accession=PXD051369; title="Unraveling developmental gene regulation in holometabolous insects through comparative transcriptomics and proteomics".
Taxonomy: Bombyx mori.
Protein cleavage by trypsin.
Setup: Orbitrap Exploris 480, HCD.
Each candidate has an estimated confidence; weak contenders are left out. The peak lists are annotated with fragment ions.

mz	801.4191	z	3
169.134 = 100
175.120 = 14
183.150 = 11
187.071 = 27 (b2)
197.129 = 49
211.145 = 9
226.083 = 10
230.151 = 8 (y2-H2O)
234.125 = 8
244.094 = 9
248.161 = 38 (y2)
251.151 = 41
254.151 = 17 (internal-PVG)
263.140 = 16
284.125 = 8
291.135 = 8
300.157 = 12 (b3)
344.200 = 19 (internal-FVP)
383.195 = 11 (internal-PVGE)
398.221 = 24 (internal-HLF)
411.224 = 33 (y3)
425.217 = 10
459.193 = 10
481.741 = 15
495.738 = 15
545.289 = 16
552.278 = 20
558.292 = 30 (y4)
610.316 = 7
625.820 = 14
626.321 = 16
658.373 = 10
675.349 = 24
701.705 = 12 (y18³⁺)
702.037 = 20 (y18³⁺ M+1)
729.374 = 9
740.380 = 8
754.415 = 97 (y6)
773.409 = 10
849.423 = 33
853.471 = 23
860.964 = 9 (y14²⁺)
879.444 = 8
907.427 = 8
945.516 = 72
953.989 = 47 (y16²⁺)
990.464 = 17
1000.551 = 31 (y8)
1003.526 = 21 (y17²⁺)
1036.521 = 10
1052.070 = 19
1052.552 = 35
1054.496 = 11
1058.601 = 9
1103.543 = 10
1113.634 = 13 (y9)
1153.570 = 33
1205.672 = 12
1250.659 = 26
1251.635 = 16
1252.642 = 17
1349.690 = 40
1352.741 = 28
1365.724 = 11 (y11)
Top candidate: ADLPVGENLQDHLFVPVFYTK 99%
Molecular formula: C113H168N26O32
Calculated mass: 2401.2318 Da
Error: +1.5 ppm
Explained intensity: 35%
Backbone bonds with an ion: 12 of 20
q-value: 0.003
Source protein: Glucose-methanol-choline oxidoreductase N-terminal domain-containing protein (101741674, A0A8R2R0S0)
Observed mass: 2401.235 Da